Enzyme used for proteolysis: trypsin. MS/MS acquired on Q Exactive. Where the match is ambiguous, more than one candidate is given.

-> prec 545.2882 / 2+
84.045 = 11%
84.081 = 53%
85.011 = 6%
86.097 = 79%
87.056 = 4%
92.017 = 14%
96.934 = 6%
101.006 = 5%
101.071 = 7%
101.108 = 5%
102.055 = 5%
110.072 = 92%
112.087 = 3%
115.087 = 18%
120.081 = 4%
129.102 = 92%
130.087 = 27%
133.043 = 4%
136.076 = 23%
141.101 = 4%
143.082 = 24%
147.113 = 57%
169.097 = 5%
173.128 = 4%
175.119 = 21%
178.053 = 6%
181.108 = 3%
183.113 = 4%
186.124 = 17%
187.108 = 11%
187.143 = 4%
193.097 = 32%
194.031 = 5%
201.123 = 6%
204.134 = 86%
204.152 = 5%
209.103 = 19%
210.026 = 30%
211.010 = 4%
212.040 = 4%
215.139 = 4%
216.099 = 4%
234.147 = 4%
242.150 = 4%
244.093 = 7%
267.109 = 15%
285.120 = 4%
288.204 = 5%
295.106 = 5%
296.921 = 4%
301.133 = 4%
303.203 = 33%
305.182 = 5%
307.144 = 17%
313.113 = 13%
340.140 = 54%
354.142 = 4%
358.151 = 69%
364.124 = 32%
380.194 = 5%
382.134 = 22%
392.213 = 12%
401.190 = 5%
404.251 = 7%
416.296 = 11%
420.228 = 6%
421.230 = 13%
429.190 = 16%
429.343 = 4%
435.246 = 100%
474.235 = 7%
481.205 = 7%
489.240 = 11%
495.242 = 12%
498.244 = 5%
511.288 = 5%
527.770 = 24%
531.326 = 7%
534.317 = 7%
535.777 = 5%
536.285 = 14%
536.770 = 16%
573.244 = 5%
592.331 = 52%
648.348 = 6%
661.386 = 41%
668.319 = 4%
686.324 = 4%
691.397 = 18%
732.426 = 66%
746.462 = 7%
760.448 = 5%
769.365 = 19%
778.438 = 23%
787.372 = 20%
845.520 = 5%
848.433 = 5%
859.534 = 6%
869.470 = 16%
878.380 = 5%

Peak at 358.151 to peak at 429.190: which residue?
A residue mass of 71.037, that of alanine (A), matches the observed gap of 71.039.

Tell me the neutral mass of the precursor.
M = (m/z − 1.00728) × 2 = 1088.562 Da.

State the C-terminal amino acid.
Lysine, symbol K.

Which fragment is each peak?
y1: 147.11
y2: 204.13
y3: 303.20
y4: 404.25
y7: 661.39
y8: 732.43
y9²⁺: 435.25
b3: 358.15
b4: 429.19
b6: 573.24
b7: 686.32
b8: 787.37
y1-H2O: 129.10
y1-NH3: 130.09
y2-H2O: 186.12
y2-NH3: 187.11
b3-H2O: 340.14
b7-H2O: 668.32
b8-H2O: 769.37
a2: 193.10
a4: 401.19
precursor-H2O²⁺: 536.29
precursor-NH3²⁺: 536.77
internal SL-CO: 173.13
internal HA-CO: 181.11
internal SL-H2O: 183.11
internal LT-CO: 187.14
internal SL: 201.12
internal HA: 209.10
internal LT: 215.14
internal AGS: 216.10
imm(K-NH3): 84.08
imm(L/I): 86.10
imm(K): 101.11
imm(H): 110.07
imm(Y): 136.08

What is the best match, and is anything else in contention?
GYHAGSLTVGK - very high, 99%